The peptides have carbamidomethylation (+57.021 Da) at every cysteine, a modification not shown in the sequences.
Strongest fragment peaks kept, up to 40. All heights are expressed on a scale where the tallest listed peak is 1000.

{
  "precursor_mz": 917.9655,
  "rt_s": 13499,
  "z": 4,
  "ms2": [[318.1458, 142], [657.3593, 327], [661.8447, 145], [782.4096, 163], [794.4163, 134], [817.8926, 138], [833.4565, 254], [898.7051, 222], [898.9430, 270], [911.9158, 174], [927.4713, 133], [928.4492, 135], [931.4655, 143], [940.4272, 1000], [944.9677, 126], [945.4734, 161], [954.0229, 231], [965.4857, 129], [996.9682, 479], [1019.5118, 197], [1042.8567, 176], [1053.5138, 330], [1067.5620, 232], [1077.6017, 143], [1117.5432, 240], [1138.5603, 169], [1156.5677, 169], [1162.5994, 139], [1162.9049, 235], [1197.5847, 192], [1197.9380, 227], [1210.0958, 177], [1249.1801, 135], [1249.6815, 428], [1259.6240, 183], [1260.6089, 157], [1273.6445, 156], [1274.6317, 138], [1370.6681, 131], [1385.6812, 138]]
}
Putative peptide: LAASEAATAISHQAIQILGGMGYVTEMPAERYYR (strong)
Theoretical neutral mass: 3667.8127 Da; Precursor mass error: +5.5 ppm; From protein: Short-chain specific acyl-CoA dehydrogenase, mitochondrial (Acads, Q07417); Position in protein: 350-383; Organism: Mus musculus; Precursor neutral mass: 3667.833 Da; Residues the ladder does not order: L1-A3, S4-A6, A7-I10, S11-H12, Q13-A14, G20-M21, G22-E30, R31-R34
Fragment assignments:
- y4, 657.3593
- y13^2, 817.8926
- y15^2, 911.9158
- y16^2, 940.4272
- y17^2, 996.9682
- y18^2, 1053.5138
- y19^2, 1117.5432
- y22^2, 1273.6445
- y24^2, 1385.6812
- y28^3, 1042.8567
- y31^3, 1138.5603
- b14^2, 661.8447
- b16^2, 782.4096

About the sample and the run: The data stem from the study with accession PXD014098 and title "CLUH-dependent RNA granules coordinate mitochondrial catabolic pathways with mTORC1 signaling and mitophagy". The sample analysed here came from Mus musculus. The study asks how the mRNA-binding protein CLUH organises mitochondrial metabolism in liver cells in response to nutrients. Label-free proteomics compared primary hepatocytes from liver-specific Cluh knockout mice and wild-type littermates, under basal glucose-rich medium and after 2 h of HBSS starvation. Sample details: material: primary hepatocytes; genotype: liver-specific Cluh knockout. Proteolytic enzyme: trypsin. Mass spectrometer Q Exactive, fragmentation HCD.